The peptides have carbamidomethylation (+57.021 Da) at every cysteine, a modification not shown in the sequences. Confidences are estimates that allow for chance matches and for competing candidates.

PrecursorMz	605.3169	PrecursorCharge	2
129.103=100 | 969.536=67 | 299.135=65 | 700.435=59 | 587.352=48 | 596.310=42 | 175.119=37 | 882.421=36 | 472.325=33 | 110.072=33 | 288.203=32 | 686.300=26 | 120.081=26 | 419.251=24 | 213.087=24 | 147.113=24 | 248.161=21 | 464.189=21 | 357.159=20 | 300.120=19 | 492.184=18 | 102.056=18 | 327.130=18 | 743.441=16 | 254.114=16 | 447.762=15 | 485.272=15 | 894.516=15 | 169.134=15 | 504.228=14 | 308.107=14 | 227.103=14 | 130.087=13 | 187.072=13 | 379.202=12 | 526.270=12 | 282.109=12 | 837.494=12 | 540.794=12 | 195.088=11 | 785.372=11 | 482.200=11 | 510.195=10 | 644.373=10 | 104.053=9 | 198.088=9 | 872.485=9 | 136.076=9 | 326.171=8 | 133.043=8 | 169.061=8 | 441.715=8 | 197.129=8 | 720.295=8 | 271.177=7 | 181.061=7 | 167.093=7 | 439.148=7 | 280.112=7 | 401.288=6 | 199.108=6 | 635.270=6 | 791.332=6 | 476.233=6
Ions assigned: {"102.06": "a1", "110.07": "Imm-H", "169.06": "b2-H2O", "175.12": "y1", "187.07": "b2", "271.18": "y2-NH3", "288.20": "y2", "401.29": "y3", "419.25": "y7++", "447.76": "y8++", "472.33": "y4", "482.20": "a5", "492.18": "b5-H2O", "510.20": "b5", "540.79": "y10++", "587.35": "y5", "596.31": "precursor-H2O++", "700.44": "y6", "720.30": "b7-H2O", "791.33": "b8-H2O", "837.49": "y7", "894.52": "y8"}
Top hit: EGEGHLDALLR (secure, 99%)
Mods: none; Formula: C51H84N16O18; Mass error: +3.5 ppm; Matched intensity: 38%; Bond coverage: 10 of 10; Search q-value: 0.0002; Protein: Aminopeptidase (LOC116307796, A0A6P8J852); Location: 693-703; Stretches of unproven order: none

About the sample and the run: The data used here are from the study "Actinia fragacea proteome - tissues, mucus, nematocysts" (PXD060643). Sample species: Actinia fragacea. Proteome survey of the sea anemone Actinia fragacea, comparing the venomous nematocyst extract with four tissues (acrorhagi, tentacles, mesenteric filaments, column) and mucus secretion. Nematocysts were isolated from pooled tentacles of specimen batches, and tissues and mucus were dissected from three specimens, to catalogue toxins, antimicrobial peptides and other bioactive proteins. Sample details: extract: SDT buffer protein extract, trypsin digest. Enzyme: trypsin. Peptides were fragmented with HCD and the spectra were recorded on Q Exactive HF.